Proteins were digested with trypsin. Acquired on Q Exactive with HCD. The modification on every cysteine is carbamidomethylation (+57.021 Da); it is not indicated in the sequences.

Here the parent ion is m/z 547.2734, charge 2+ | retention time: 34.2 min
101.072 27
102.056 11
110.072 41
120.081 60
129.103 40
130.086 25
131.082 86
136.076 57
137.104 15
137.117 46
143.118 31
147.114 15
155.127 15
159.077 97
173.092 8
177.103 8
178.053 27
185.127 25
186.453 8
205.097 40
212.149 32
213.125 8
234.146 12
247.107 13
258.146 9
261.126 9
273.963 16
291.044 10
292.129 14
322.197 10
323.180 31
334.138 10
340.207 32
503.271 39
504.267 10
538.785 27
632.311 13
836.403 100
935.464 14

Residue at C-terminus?
Lysine, written K.

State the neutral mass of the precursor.
The m/z less the proton mass (1.00728), all multiplied by 2, is 1092.532 Da.

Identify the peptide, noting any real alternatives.
SAVGFEYQGK[Label:13C(6)15N(2)]
Conf.: 0.99
Other contenders: none in contention

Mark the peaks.
* 101.072 = imm Q
* 102.056 = imm E
* 120.081 = imm F
* 131.082 = a2+
* 136.076 = imm Y
* 137.117 = y1-H2O+
* 155.127 = y1+
* 159.077 = b2+
* 177.103 = int(GF-CO)
* 205.097 = int(GF)
* 212.149 = y2+
* 258.146 = b3+
* 292.129 = int(YQ)
* 322.197 = y3-H2O+
* 323.180 = y3-NH3+
* 334.138 = int(GFE)
* 340.207 = y3+
* 503.271 = y4+
* 632.311 = y5+
* 836.403 = y7+
* 935.464 = y8+

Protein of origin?
Src substrate cortactin (CTTN, Q14247, Homo sapiens), residues 135 to 144.

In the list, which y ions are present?
y1, y2, y3, y4, y5, y7 and y8.

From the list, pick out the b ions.
b2 and b3.

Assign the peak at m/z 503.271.
m/z 503.271 = y4+; the last 4 residues (YQGK), charge 1+.